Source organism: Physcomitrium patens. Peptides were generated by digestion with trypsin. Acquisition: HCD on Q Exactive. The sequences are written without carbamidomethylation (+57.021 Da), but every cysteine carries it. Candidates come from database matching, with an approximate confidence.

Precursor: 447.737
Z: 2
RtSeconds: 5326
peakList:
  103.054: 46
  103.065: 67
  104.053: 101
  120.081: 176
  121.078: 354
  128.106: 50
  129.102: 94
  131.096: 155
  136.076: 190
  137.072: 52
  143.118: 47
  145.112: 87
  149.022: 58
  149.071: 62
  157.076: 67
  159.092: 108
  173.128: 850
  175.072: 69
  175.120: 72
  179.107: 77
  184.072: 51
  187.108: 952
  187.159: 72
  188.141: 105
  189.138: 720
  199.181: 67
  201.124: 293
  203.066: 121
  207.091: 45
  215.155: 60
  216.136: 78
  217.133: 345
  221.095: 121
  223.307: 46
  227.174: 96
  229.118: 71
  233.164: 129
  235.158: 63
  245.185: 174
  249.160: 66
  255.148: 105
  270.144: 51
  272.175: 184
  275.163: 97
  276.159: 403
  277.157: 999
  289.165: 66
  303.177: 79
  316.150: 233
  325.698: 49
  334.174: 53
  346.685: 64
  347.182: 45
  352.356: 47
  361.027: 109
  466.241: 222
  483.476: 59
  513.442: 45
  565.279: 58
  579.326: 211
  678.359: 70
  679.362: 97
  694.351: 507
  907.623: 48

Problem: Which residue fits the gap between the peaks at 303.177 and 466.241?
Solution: The gap amounts to 163.064; the matching residue is tyrosine (Y) at residue mass 163.063.

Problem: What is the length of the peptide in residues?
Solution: Residue count: 8.

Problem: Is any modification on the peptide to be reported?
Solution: No, there is none to report.

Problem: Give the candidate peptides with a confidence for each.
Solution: SLDLYAGR, 0.99

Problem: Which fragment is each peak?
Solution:
y1: 175.12
y3: 303.18
y4: 466.24
y5: 579.33
y6: 694.35
b2: 201.12
b3: 316.15
a2: 173.13
imm Y: 136.08

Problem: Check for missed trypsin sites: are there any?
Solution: No.

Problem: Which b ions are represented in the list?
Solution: b2 and b3.